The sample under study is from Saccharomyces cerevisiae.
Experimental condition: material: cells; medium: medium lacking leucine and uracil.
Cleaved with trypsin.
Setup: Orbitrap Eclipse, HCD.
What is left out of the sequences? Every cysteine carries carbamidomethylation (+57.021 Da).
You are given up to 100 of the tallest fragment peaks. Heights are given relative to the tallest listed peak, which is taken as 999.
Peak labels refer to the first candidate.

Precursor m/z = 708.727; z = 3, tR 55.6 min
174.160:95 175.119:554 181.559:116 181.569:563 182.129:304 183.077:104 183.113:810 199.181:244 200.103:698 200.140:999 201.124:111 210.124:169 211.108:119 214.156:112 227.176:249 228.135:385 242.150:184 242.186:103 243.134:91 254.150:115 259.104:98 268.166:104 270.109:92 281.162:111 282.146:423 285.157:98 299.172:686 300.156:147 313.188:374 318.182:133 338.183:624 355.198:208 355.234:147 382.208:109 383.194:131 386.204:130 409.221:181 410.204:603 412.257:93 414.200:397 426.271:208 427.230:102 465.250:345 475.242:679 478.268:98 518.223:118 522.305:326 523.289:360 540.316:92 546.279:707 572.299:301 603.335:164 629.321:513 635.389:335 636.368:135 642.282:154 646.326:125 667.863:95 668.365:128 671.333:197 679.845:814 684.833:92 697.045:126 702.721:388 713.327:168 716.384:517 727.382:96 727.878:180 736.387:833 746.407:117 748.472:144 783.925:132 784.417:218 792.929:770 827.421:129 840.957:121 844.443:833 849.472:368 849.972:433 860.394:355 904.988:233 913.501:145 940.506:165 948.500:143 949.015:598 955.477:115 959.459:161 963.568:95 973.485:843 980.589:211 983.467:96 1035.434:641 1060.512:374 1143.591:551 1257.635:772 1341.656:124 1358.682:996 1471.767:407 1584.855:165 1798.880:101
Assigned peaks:
175.119: y1+
338.183: y2+
475.242: y3+
546.279: y4+
716.384: y5+
844.443: y6+
973.485: y7+
1143.591: y8+
572.299: y8++
1257.635: y9+
629.321: y9++
1358.682: y10+
679.845: y10++
1471.767: y11+
736.387: y11++
1584.855: y12+
792.929: y12++
849.472: y13++
913.501: y14++
949.015: y15++
228.135: b2+
299.172: b3+
427.230: b4+
540.316: b5+
827.421: y6-NH3+
955.477: y7-H2O+
1341.656: y10-NH3+
671.333: y10-NH3++
727.382: y11-H2O++
727.878: y11-NH3++
783.925: y12-H2O++
784.417: y12-NH3++
840.957: y13-NH3++
904.988: y14-NH3++
940.506: y15-NH3++
210.124: b2-H2O+
211.108: b2-NH3+
281.162: b3-H2O+
282.146: b3-NH3+
409.221: b4-H2O+
410.204: b4-NH3+
522.305: b5-H2O+
523.289: b5-NH3+
635.389: b6-H2O+
636.368: b6-NH3+
748.472: b7-H2O+
963.568: b9-H2O+
200.140: a2+
702.721: parent-H2O+++
199.181: internal LL-CO
200.103: internal AQ
214.156: internal QL-CO
227.176: internal LL
242.150: internal QL
285.157: internal NK(ac)
300.156: internal K(ac)E
313.188: internal AQL
355.234: internal QLL
386.204: internal TNK(ac)
412.257: internal VAQL
414.200: internal NK(ac)E
426.271: internal AQLL
849.972: y13++ M+1
ID: QVAQLLLTNK(ac)EQK(ac)AHYR
Estimated confidence: highly likely, 90%
Monoisotopic mass: 2123.1487 Da; Intensity explained: 76%; Bonds covered: 15 of 16; Protein's organism: Saccharomyces cerevisiae; Observed mass: 2123.159 Da; Order taken from the database: Q1-V2